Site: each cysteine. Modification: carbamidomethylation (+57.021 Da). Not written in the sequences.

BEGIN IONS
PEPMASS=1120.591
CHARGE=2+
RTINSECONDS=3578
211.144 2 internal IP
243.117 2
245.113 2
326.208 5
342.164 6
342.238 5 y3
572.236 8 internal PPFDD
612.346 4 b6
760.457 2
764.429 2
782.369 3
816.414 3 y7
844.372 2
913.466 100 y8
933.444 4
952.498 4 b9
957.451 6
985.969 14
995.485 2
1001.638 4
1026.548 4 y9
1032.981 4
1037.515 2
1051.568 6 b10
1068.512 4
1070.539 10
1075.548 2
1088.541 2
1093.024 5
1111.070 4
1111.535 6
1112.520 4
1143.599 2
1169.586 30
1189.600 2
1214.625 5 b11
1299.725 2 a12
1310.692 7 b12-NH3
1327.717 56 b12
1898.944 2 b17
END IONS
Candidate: ALAKNNPGWVYIPPFDDPLI
Probability: 90%
Modifications: none; Elemental formula: C108H158N24O28; Theoretical neutral mass: 2239.1677 Da; Observed mass: 2239.167 Da; Order not shown by the fragments: A1-N6, P7-W9, P14-D17, P18-I20

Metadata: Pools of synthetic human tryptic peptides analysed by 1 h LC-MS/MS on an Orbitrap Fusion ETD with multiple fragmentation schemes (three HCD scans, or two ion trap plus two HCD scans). The sample: run type: standard. Fragmentation mode: HCD. Material: synthetic peptides.